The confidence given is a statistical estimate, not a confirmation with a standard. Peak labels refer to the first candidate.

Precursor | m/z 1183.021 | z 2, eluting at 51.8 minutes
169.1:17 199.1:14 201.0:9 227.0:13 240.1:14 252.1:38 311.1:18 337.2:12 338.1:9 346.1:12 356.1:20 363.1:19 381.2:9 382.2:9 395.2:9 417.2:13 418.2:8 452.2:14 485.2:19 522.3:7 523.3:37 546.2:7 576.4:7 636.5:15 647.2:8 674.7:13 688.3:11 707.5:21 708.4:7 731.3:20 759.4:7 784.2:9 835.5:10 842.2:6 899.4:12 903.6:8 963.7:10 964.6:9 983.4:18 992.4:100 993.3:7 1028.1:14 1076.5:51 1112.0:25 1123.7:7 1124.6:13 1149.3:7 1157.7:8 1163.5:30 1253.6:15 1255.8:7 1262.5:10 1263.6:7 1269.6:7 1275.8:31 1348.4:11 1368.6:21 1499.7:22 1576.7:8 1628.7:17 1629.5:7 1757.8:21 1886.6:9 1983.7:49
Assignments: y2 (252.1); y3 (381.2); y4 (452.2); y5 (523.3); y6 (636.5); y7 (707.5); y8 (835.5); y10 (1124.6); y11 (1253.6); y12 (1368.6); y13 (1499.7); y14 (1628.7); y15 (1757.8); y16 (1886.6); y17 (1983.7); y17++ (992.4); y18++ (1028.1); y19++ (1076.5); y20++ (1112.0); b4 (311.1); b5 (382.2); y3-H2O (363.1); y17-H2O++ (983.4); y7 M+1 (708.4); y14 M+1 (1629.5)
Proposed peptide: AAAPAPEEEMDEC[Carbamidomethyl]EQALAAEPK[Label:13C(6)15N(2)] (confident, 99%)
Chemical formula: C91[13C]6H153N23[15N]2O39S2; Cleavages seen: 18 of 21; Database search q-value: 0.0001; Organism: Homo sapiens; Measured neutral mass: 2364.027 Da

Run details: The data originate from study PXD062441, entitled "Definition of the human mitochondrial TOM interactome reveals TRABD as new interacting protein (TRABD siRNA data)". Species sampled: Homo sapiens. The protease used was trypsin. Spectra from Orbitrap Ascend, fragmentation method HCD. The fragment scans are low resolution (about ±0.5 m/z).